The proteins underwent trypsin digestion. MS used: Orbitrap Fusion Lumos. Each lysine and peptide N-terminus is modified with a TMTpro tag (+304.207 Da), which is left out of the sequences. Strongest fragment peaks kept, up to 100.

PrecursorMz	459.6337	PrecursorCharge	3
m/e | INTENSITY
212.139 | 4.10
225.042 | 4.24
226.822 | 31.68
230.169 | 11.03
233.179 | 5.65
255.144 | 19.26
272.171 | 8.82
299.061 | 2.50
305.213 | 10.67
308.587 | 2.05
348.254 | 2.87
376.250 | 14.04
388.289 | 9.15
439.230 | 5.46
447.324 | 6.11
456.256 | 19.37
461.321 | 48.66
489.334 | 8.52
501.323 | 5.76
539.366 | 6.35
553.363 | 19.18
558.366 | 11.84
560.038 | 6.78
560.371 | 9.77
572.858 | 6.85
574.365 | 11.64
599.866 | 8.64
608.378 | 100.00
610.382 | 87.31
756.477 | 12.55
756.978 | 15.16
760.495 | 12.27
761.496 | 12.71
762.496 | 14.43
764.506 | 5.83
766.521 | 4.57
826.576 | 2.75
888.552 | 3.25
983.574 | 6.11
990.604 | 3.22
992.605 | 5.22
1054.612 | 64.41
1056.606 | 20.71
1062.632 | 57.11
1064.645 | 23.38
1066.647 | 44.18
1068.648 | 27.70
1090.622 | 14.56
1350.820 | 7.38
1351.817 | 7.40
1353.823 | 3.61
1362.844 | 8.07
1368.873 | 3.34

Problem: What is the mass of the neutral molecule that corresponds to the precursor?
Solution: By the relation M = (m/z − 1.00728) × 3, M is 1375.879 Da.

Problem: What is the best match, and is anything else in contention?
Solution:
- ALKPSPR | confident

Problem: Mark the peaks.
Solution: y2 at 272.171 | y4 at 456.256 | y5 at 888.552 | y6++ at 501.323 | b1 at 376.250 | b2 at 489.334 | b3++ at 461.321 | b5++ at 553.363 | y2-NH3 at 255.144 | y4-NH3 at 439.230 | a1 at 348.254 | whole tag at 305.213

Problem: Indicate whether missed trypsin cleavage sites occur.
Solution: Missed sites: 0.

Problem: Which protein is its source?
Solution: Glucose-1-phosphate thymidylyltransferase (rfbA, Q6MLY3), residues 191 to 197.

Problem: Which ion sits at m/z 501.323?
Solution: m/z 501.323 is due to y6++, that is, the last 6 residues (LKPSPR), charge 2+.